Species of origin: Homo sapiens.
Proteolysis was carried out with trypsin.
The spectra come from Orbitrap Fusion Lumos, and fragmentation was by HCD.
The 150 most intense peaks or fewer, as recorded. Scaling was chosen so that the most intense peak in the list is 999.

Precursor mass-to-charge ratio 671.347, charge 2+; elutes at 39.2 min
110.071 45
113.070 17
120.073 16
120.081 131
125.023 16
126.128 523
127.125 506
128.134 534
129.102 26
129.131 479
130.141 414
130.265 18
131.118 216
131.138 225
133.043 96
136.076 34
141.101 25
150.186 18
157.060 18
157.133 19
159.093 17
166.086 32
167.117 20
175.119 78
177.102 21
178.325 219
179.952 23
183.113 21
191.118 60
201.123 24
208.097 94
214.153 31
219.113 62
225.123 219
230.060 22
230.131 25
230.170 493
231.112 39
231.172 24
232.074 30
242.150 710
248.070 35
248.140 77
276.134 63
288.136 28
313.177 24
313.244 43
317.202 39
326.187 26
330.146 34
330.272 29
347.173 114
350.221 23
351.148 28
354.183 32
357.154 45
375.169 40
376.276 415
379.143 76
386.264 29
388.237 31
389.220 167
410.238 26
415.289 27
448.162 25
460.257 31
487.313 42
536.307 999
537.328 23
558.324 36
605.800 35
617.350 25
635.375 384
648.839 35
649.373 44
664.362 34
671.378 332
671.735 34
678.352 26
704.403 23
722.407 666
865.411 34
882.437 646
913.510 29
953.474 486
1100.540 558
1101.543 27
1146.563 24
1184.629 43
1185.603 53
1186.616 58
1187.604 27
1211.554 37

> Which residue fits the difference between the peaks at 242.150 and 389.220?
The spacing of 147.070 matches phenylalanine (F), whose residue mass is 147.068.

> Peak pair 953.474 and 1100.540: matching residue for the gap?
Gap: 147.066 | Match: phenylalanine (F) | Residue mass: 147.068

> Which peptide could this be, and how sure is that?
IQFAC(cam)SVC(cam)K(tmt), probability 99%

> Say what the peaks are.
y1 (376.276), y2 (536.307), y3 (635.375), y4 (722.407), y5 (882.437), y6 (953.474), y7 (1100.540), b2 (242.150), b3 (389.220), b4 (460.257), y4-18 (704.403), y5-17 (865.411), y8-18^2+ (605.800), b2-17 (225.123), a2 (214.153), internal FA-28 (191.118), internal FA (219.113), internal C(cam)S-18 (230.060), internal AC(cam) (232.074), internal C(cam)S (248.070), internal QF-28 (248.140), internal QF (276.134), internal QFA (347.173), internal FAC(cam) (379.143), Imm-F (120.081), Imm-C(cam) (133.043), intact tag (230.170), tag reporter (126.128), tag reporter (127.125), tag reporter (128.134), tag reporter (129.131), tag reporter (130.141), tag reporter (131.138), intact tag iso1 (231.172), y7 iso1 (1101.543)

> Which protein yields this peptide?
A-kinase anchor protein 8 (AKAP8, O43823), residues 388 to 396.

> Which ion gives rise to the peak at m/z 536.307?
m/z 536.307 = y2; the last 2 residues (CK), charge 1+.

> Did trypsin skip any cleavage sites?
There are none.

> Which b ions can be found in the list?
b2, b3 and b4.